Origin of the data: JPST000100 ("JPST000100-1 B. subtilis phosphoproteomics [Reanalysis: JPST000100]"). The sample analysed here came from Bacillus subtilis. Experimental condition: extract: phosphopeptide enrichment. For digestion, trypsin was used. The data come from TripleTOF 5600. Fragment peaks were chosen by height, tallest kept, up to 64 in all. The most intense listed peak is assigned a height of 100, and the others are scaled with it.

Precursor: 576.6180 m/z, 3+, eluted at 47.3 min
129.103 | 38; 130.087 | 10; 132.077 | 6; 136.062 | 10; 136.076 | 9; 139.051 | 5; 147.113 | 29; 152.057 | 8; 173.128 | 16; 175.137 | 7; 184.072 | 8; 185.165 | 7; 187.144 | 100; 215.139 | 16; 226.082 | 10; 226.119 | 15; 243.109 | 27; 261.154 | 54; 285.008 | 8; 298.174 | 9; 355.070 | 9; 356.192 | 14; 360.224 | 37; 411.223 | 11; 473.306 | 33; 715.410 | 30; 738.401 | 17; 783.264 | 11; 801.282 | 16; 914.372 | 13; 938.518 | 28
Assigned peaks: y1-H2O+ at 129.103; y1-NH3+ at 130.087; y1+ at 147.113; y2+ at 261.154; int NQL at 356.192; y3+ at 360.224; y4+ at 473.306; y6+ at 715.410; b7-H2O+ at 783.264; b7+ at 801.282; b8+ at 914.372
Sequence: NDM(ox)AHESLVNQLVNK
Assignment confidence: 99%
Runners-up: none
Mass error: +0.8 ppm
Explained intensity: 46%
Bond coverage: 7 of 14
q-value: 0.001
Protein match: Uncharacterized RNA pseudouridine synthase YlyB (ylyB, Q45480)
Protein positions: 150-164
Organism: Bacillus subtilis
Order not shown by the fragments: N1-S7, N10-Q11